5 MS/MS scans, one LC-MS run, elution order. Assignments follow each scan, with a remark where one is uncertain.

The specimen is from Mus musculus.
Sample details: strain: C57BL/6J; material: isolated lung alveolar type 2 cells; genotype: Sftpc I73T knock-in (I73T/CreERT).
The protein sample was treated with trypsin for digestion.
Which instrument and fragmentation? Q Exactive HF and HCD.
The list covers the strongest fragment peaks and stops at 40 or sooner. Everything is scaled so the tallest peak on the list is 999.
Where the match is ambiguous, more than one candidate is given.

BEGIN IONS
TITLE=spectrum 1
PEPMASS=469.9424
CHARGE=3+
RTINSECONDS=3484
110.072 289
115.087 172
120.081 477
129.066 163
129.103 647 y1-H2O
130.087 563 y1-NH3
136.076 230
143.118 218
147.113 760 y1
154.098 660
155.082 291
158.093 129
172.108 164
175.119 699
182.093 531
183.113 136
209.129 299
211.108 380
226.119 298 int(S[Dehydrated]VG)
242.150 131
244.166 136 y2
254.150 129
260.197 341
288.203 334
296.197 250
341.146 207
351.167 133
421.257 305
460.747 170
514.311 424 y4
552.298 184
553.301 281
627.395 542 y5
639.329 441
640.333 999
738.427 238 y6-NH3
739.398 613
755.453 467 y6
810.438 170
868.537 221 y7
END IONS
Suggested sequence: NSS[Dehydrated]VGLIQLNRPK
Chance of being right: 0.45
Could also be: NS[Dehydrated]SVGLIQLNRPK (confidence 0.40)
The doubt is over which residue is modified.
Precursor neutral mass: 1406.805 Da

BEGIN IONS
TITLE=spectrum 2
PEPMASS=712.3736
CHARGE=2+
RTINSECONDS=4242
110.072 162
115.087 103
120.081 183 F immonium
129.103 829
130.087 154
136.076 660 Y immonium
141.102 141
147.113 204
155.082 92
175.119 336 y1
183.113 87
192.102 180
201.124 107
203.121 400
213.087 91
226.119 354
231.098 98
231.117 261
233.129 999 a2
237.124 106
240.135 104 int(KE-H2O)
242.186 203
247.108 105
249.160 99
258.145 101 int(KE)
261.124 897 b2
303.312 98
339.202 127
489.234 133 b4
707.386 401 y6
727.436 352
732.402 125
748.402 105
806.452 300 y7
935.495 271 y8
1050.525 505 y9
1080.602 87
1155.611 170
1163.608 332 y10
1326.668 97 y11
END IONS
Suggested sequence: PYIDEVGAFKER
Chance of being right: 0.90
Could also be: -
Precursor mass error: +12.9 ppm
Organism: Mus musculus
Precursor neutral mass: 1422.733 Da

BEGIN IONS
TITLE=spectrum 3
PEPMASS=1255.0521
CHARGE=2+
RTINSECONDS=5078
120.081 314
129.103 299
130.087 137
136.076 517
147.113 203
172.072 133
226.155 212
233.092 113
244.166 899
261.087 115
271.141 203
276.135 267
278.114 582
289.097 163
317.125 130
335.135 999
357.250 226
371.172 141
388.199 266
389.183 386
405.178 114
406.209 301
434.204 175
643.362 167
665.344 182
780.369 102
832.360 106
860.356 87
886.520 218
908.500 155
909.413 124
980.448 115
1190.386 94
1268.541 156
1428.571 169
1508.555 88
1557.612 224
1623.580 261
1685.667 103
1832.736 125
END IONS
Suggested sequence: not identified
Precursor neutral mass: 2508.090 Da

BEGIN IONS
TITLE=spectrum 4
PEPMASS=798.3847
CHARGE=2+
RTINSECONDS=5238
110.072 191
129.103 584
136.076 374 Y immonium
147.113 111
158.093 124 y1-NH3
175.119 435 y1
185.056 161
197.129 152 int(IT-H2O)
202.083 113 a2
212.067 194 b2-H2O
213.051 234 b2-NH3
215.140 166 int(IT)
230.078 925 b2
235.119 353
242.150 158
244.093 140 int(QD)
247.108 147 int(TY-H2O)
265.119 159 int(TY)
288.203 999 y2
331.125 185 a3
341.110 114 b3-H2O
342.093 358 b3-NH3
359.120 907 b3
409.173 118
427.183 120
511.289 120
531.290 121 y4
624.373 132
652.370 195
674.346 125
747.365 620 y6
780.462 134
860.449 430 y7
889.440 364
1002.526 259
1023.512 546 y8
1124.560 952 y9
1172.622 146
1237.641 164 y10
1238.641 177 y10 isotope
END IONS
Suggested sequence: NN[Deamidated]EITYLSEQDLR
Chance of being right: 0.55
Could also be: N[Deamidated]NEITYLSEQDLR (confidence 0.40)
The doubt is over which residue is modified.
Organism: Mus musculus
Precursor neutral mass: 1594.755 Da

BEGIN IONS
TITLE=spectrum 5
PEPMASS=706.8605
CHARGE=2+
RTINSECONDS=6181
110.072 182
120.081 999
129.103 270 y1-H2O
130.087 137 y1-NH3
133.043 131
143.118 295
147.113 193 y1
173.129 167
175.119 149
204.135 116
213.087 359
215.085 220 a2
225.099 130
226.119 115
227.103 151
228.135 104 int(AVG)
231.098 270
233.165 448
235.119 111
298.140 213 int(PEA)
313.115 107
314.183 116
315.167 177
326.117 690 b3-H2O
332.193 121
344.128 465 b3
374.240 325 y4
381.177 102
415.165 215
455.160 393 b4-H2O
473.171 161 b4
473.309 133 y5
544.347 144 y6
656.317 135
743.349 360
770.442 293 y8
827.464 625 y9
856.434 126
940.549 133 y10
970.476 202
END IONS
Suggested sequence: C[Pyro-carbamidomethyl]VTELGPEAVGAVK
Chance of being right: 0.70
Could also be: -
Precursor neutral mass: 1411.706 Da